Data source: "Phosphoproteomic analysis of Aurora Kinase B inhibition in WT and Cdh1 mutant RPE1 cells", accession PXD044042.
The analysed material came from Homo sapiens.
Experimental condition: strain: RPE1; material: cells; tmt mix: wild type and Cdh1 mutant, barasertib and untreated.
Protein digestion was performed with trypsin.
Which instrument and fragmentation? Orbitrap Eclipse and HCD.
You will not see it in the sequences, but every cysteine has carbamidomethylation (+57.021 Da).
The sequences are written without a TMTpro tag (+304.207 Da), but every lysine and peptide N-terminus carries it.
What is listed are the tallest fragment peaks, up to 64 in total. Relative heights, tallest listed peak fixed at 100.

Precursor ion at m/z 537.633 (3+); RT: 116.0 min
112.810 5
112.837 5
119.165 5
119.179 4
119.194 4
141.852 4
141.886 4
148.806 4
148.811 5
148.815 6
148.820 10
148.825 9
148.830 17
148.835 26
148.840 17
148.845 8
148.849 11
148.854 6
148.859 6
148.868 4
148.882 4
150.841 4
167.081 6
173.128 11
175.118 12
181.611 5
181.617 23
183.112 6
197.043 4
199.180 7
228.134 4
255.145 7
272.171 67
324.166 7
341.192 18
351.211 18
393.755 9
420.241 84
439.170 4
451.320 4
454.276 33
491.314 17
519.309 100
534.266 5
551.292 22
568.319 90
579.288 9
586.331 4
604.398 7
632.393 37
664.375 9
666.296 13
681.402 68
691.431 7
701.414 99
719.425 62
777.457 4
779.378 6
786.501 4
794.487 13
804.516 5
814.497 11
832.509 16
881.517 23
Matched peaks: 175.118 -> y1, 272.171 -> y2, 439.170 -> y3, 666.296 -> y5, 779.378 -> y6, 420.241 -> b1, 519.309 -> b2, 632.393 -> b3, 719.425 -> b4, 832.509 -> b5, 255.145 -> y2-NH3, 341.192 -> y3-H3PO4, 454.276 -> y4-H3PO4, 568.319 -> y5-H3PO4, 681.402 -> y6-H3PO4, 794.487 -> y7-H3PO4, 881.517 -> y8-H3PO4, 701.414 -> b4-H2O, 814.497 -> b5-H2O, 491.314 -> a2, 604.398 -> a3, 691.431 -> a4, 804.516 -> a5, 228.134 -> LN internal
Top hit: DVLSLLNLS[Phospho]PR
Reliability: 0.99
Modifications: phosphorylation on S9 | Theoretical neutral mass: 1609.8765 Da | Explained intensity: 71% | Cleavages seen: 9 of 10 | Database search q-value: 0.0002 | Protein: Tetratricopeptide repeat protein 28 (TTC28, Q96AY4) | Position in protein: 2390-2400 | Species: Homo sapiens | Residues whose order the peaks leave open: N7-L8